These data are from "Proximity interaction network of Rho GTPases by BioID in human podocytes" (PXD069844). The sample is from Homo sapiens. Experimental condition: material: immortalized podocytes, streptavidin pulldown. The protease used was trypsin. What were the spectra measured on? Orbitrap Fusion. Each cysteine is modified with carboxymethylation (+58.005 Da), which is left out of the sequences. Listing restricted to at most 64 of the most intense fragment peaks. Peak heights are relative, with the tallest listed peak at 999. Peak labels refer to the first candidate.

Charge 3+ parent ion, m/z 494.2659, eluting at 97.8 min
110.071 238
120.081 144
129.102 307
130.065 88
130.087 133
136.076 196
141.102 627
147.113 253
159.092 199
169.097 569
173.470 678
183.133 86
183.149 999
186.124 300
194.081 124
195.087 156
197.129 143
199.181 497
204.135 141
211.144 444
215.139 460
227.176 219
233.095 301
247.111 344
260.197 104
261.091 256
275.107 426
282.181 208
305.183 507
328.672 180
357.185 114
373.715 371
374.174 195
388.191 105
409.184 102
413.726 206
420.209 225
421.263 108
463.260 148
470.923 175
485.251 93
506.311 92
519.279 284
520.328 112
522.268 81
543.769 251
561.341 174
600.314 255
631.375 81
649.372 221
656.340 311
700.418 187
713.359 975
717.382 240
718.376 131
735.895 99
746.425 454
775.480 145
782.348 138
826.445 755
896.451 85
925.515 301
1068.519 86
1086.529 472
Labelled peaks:
147.113: y(1)
204.135: y(2)
305.183: y(3)
420.209: y(4)
519.279: y(5)
656.340: y(6)
328.672: y(6)²⁺
713.359: y(7)
357.185: y(7)²⁺
826.445: y(8)
413.726: y(8)²⁺
925.515: y(9)
463.260: y(9)²⁺
1086.529: y(10)
543.769: y(10)²⁺
600.314: y(11)²⁺
169.097: b(2)
282.181: b(3)
129.102: y(1)-H2O
130.087: y(1)-NH3
186.124: y(2)-H2O
1068.519: y(10)-H2O
141.102: a(2)
183.149: PI-CO internal
195.087: GH internal
199.181: II-CO internal
211.144: PI internal
227.176: II internal
233.095: CV-CO internal
247.111: IC-CO internal
261.091: CV internal
275.107: IC internal
374.174: ICV internal
388.191: IIC internal
409.184: GHVD internal
110.071: Imm-H
Rank 1: APIICVLGHVDTGK, almost certain, 99%
Chemical formula: C65H109N17O20S
Calculated monoisotopic mass: 1479.7755 Da
Precursor mass error: +0.2 ppm
Share of listed intensity explained: 70%
Backbone bonds with an ion: 12 of 13
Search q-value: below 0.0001
From protein: Eukaryotic translation initiation factor 5B (EIF5B, O60841)
Position in protein: 631-644
Measured neutral mass: 1479.776 Da